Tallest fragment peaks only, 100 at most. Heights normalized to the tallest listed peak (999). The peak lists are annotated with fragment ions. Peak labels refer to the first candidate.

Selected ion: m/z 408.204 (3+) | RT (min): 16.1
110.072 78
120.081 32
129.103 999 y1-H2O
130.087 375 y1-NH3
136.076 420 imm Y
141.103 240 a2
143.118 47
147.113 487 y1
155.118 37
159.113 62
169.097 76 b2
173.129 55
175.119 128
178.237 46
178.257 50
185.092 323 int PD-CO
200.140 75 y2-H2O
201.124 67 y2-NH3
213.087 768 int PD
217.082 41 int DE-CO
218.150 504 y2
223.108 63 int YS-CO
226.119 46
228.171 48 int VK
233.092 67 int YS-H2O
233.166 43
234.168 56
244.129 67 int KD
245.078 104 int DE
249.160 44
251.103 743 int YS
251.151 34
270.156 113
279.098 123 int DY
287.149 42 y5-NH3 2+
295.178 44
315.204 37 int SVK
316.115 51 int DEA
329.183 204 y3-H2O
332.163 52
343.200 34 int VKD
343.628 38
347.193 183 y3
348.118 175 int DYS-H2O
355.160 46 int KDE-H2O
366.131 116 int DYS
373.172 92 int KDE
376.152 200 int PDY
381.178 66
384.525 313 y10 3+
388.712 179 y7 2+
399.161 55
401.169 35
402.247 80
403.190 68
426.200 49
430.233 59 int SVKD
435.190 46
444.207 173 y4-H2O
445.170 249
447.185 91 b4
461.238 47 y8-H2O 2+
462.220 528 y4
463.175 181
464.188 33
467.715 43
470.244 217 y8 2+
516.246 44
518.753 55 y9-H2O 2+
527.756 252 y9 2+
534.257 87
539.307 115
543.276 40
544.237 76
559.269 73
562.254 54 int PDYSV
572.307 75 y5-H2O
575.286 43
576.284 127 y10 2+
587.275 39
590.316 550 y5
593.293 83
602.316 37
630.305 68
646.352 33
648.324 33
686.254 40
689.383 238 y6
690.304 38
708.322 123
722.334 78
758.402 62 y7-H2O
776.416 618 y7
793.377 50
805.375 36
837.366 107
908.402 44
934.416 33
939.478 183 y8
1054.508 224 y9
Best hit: APDYSVKDEAK (0.99)
Mods: none
Cleavages seen: 10 of 10
Neutral mass: 1221.590 Da
Stretches of unproven order: none

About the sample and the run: Sample source (organism): Moorella thermoacetica ATCC 39073. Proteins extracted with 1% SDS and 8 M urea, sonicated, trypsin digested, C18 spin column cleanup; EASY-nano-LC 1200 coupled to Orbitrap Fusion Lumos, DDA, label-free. Sample details: strain: ATCC 39073. Protease used: trypsin. Which instrument and fragmentation? Orbitrap Fusion Lumos and HCD.